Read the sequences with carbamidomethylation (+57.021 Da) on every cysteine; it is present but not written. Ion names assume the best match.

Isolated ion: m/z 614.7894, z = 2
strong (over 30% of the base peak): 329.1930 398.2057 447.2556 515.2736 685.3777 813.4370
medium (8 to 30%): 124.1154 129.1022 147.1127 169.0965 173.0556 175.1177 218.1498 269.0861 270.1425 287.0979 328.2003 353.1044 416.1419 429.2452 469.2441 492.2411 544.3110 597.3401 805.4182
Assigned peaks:
* 175.1177 = y1
* 329.1930 = y3
* 515.2736 = y4
* 685.3777 = y6
* 813.4370 = y7
* 173.0556 = b2
* 287.0979 = b3
* 416.1419 = b4
* 269.0861 = b3-H2O
Suggested sequence: DGNEQAVWGPR
How sure: confident, 99%
Mods: none
Formula: C52H77N17O18
Precursor error: +0.8 ppm
Matched intensity: 54%
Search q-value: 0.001
Precursor neutral mass: 1227.564 Da
Order taken from the database: D1-G2, A6-V7, G9-P10

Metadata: Protease: trypsin. Data were collected with HCD fragmentation on Q Exactive HF.